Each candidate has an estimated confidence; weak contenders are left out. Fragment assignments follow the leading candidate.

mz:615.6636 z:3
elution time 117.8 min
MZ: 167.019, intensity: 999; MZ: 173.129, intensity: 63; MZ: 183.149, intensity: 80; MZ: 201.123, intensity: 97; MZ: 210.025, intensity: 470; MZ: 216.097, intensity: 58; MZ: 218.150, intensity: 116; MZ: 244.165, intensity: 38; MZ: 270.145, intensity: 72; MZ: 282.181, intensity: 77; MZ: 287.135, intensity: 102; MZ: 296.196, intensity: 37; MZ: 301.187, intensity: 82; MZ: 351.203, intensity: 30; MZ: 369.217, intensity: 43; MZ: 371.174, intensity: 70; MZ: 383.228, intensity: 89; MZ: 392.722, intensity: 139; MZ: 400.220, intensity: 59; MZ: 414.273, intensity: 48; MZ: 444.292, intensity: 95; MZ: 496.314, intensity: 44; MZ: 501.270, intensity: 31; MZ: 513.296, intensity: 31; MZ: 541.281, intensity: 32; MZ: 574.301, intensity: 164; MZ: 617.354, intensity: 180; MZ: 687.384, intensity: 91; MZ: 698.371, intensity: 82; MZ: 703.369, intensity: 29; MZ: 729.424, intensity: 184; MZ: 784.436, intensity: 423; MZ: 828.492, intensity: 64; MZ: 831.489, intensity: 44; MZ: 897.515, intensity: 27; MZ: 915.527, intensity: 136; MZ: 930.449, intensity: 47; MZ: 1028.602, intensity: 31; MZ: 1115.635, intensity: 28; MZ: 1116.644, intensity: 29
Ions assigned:
  244.165 y2
  270.145 b3
  282.181 int PAL
  301.187 y3
  371.174 int PIC(+57.02)
  383.228 b4
  392.722 y7++
  414.273 y4
  496.314 b5
  541.281 int PIC(+57.02)LG
  574.301 y5
  687.384 y6
  698.371 b7
  784.436 y7
  897.515 y8
  930.449 b9-H2O
ID: TPALLSDYSLPIC(+57.02)LGPK
Probability: 99%
Modifications: carbamidomethylation on C13
Molecular formula: C84H137N19O25S
Calculated monoisotopic mass: 1843.9754 Da
Precursor mass error: -3.5 ppm
Bonds covered: 11 of 16
Protein match: Coagulation factor IX (f9b, A0A1S3RIB5)
Taxon: Salmo salar

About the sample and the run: In terms of species, the sample is from Salmo salar. Recorded for this sample: material: blood plasma. Digestion: trypsin. MS instrument: Q Exactive.